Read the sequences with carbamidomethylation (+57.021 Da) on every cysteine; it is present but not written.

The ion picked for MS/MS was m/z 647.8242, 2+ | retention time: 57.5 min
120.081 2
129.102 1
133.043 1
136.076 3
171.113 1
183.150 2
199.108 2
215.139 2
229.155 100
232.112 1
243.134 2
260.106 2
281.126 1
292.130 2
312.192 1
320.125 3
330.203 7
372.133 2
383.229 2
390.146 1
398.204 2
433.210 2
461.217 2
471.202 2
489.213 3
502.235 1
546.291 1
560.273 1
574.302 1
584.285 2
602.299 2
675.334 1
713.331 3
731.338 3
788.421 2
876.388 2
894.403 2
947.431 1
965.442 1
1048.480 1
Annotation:
- 229.155: y2
- 330.203: y3
- 390.146: b4
- 489.213: b5
- 602.299: b6
- 731.338: b7
- 894.403: b8
- 965.442: b9
- 312.192: y3-H2O
- 383.229: y4-H2O
- 546.291: y5-H2O
- 675.334: y6-H2O
- 788.421: y7-H2O
- 372.133: b4-H2O
- 471.202: b5-H2O
- 584.285: b6-H2O
- 713.331: b7-H2O
- 876.388: b8-H2O
- 947.431: b9-H2O
- 1048.480: b10-H2O
- 461.217: a5
- 574.302: a6
- 171.113: int. TP-CO
- 199.108: int. TP
- 215.139: int. LE-CO
- 232.112: int. CV-CO
- 243.134: int. LE
- 260.106: int. CV
- 433.210: int. YATP
- 502.235: int. CVLE
- 133.043: C(cam) immonium
- 136.076: Y immonium
Likeliest peptide: AGTCVLEYATPL [very high]
Modified residues: only the fixed ones
Elemental formula: C57H91N13O19S
Monoisotopic mass: 1293.6275 Da
Precursor mass error: +4.9 ppm
Share of listed intensity explained: 91%
Protein: Stimulator of interferon genes protein (STING1, Q86WV6)
Taxon: Homo sapiens
Precursor neutral mass: 1293.634 Da
Termini: one end was not made by the enzyme
Stretches of unproven order: A1-C4, P11-L12

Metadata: Sample source (organism): Homo sapiens. Protease for the digest: trypsin. The peptide ions were fragmented by HCD; the mass spectrometer was Q Exactive.